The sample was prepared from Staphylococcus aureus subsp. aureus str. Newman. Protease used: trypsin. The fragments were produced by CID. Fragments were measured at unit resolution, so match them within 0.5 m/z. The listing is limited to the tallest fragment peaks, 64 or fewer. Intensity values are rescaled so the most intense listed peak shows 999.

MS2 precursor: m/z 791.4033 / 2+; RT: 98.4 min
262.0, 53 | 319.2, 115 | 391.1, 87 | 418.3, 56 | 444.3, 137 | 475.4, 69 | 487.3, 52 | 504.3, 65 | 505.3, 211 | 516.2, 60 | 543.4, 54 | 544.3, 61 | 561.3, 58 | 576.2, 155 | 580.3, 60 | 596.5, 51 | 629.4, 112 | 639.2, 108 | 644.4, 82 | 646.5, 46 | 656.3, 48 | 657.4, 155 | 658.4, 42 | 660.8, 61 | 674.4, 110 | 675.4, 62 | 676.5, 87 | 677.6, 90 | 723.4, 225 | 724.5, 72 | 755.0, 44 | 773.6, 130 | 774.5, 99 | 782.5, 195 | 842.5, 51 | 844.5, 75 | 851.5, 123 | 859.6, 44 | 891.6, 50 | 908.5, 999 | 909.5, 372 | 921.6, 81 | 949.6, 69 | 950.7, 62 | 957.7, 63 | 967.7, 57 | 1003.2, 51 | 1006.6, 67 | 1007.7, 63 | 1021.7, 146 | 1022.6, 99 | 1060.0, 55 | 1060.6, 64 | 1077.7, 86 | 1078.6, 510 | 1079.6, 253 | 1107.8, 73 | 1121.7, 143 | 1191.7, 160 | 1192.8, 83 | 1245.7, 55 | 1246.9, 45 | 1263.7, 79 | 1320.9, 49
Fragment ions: 319.2 -> y(3) +SGR, 418.3 -> y(4) +V, 505.3 -> y(5) +S, 576.2 -> y(6) +A, 723.4 -> y(7) +F, 851.5 -> y(8) +Q, 908.5 -> y(9) +G, 1021.7 -> y(10) +I, 1078.6 -> y(11) +G, 1191.7 -> y(12) +L, 596.5 -> y(12)(2+), 262.0 -> b(2) +FN, 391.1 -> b(3) +E, 504.3 -> b(4) +L, 561.3 -> b(5) +G, 674.4 -> b(6) +I, 859.6 -> b(8) +GQ, 1006.6 -> b(9) +F, 1077.7 -> b(10) +A, 1263.7 -> b(12) +SV, 891.6 -> y(9)-NH3, 543.4 -> b(5)-H2O, 544.3 -> b(5)-NH3, 656.3 -> b(6)-H2O, 657.4 -> b(6)-NH3, 842.5 -> b(8)-NH3, 1245.7 -> b(12)-H2O, 646.5 -> a(6), 782.5 -> p-H2O(2+), 658.4 -> b(6)-NH3 13C, 675.4 -> b(6) 13C, 724.5 -> y(7) 13C, 909.5 -> y(9) 13C, 1022.6 -> y(10) 13C, 1079.6 -> y(11) 13C, 1192.8 -> y(12) 13C
Leading candidate: FNELGIGQFASVSGR
Estimated probability: 0.99
Calculated monoisotopic mass: 1580.7947 Da; Precursor mass error: -1.7 ppm; Explained intensity: 70%; Cleavages seen: 11 of 14; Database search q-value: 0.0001; Protein match: 2,3-bisphosphoglycerate-independent phosphoglycerate mutase (gpmI, P64269); Residues: 171-185; Precursor neutral mass: 1580.792 Da